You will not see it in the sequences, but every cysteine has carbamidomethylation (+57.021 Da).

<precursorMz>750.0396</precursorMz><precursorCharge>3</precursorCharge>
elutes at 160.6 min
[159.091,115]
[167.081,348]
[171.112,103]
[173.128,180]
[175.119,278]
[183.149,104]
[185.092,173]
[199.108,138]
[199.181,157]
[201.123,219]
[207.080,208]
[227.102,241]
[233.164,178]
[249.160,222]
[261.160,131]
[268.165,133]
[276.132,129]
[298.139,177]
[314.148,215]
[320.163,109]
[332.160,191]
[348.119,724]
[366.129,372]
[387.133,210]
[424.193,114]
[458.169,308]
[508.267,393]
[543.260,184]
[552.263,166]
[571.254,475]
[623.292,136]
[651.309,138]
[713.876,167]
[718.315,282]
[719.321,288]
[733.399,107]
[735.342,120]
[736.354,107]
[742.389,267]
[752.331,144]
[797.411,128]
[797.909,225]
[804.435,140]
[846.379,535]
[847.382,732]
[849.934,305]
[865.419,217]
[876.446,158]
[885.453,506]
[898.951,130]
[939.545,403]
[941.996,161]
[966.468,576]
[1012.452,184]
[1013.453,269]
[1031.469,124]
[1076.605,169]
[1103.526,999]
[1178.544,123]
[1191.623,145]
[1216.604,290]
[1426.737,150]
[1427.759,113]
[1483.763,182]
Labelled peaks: imm. W 159.091, y(1) 175.119, GPL internal 268.165, b(3)-H2O 348.119, b(3) 366.129, y(3) 508.267, y(8)-H2O^2 543.260, y(8)^2 552.263, y(4) 623.292, y(11)^2 713.876, y(12)^2 742.389, y(5) 752.331, y(13)-H2O^2 797.411, y(13)-NH3^2 797.909, y(14)^2 849.934, y(6) 865.419, y(15)-H2O^2 876.446, y(15)^2 885.453, y(16)^2 941.996, y(7) 966.468, y(8) 1103.526, y(9) 1216.604, y(11) 1426.737, y(12) 1483.763
Suggested sequence: DSYIASQGPLLHTIEDFWR (secure, 99%)
Elemental formula: C103H150N26O31; Calculated mass: 2247.0960 Da; Share of listed intensity explained: 45%; Backbone bonds with an ion: 13 of 18; Protein's organism: Mus musculus; Neutral mass: 2247.097 Da; Stretches of unproven order: D1-Y3, S6-Q7, P9-L10, F17-W18

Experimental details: Source organism: Mus musculus. Experimental condition: genotype: wild type. enzyme=trypsin. Acquisition: HCD on Q Exactive Plus.